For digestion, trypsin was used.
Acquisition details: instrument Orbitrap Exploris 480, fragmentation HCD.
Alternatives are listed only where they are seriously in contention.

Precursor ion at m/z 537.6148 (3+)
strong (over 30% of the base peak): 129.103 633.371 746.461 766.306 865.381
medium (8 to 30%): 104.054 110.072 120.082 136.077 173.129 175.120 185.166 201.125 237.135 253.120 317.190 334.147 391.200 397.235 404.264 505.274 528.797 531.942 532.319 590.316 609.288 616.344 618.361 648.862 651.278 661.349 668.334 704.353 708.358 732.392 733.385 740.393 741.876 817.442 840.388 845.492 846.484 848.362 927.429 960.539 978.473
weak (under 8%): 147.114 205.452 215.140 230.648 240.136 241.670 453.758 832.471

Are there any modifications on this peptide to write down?
No modification to report.

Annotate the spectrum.
147.114 [y(1)+ +K] | 404.264 [y(3)+ +TR] | 532.319 [y(4)+ +Q] | 633.371 [y(5)+ +T] | 317.190 [y(5)++] | 746.461 [y(6)+ +L] | 960.539 [y(8)+ +DV] | 668.334 [y(11)++ +DEM] | 741.876 [y(12)++ +F] | 391.200 [b(3)+ +KFD] | 651.278 [b(5)+ +EM] | 766.306 [b(6)+ +D] | 865.381 [b(7)+ +V] | 978.473 [b(8)+ +L] | 129.103 [y(1)-H2O+] | 616.344 [y(5)-NH3+] | 848.362 [b(7)-NH3+] | 531.942 [prec-NH3+++] | 215.140 [int LT] | 104.054 [imm M] | 120.082 [imm F]

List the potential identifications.
KFDEMDVLTQTRK (confidence 0.99)

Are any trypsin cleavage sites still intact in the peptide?
The count is 2, after K1 and R12.

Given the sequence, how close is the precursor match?
By calculation the m/z is 537.6117, which means an error of +5.7 ppm.

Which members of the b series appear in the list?
b3, b5, b6, b7 and b8.

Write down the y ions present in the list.
y1, y3, y4, y5, y6, y8, y11 and y12.